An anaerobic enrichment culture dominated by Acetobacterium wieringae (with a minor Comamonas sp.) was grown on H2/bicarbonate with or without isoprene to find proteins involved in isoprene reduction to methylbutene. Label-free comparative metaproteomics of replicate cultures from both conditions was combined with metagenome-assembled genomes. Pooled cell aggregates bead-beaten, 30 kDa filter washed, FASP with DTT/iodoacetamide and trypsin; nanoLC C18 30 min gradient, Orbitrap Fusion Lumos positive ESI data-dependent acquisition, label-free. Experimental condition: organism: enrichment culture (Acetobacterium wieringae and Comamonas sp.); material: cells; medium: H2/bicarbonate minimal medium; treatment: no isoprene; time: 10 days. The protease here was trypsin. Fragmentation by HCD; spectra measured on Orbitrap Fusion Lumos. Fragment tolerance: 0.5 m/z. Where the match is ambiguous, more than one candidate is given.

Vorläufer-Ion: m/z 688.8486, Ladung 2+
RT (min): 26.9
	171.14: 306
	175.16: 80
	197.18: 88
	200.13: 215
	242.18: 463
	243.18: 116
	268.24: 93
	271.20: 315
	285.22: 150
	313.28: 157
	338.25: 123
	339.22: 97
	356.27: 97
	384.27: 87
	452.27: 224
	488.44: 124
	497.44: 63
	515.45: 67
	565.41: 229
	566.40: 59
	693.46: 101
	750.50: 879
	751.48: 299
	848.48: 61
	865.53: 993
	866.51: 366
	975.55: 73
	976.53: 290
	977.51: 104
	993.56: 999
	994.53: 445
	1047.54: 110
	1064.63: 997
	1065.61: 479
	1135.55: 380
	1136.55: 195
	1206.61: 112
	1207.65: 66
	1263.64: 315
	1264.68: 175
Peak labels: 171.14 [b2], 175.16 [y1], 242.18 [b3], 285.22 [a4], 313.28 [b4], 338.25 [y2], 356.27 [a5], 384.27 [b5], 452.27 [y3], 488.44 [y8-H2O 2+], 497.44 [y8 2+], 565.41 [y4], 566.40 [y4 M+1], 693.46 [y5], 750.50 [y6], 751.48 [y6 M+1], 848.48 [y7-NH3], 865.53 [y7], 866.51 [y7 M+1], 975.55 [y8-H2O], 976.53 [y8-NH3], 977.51 [y8-NH3 M+1], 993.56 [y8], 994.53 [y8 M+1], 1047.54 [y9-NH3], 1064.63 [y9], 1065.61 [y9 M+1], 1135.55 [y10], 1136.55 [y10 M+1], 1206.61 [y11], 1207.65 [y11 M+1], 1263.64 [y12], 1264.68 [y12 M+1]
Best match: IGAAAQDGQLNYR 99%
Mods: none; Chemical formula: C58H93N19O20; Calculated mass: 1375.6844 Da; Intensity explained: 91%; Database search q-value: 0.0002; Neutral mass: 1375.683 Da; Order not fixed by the main ion series: none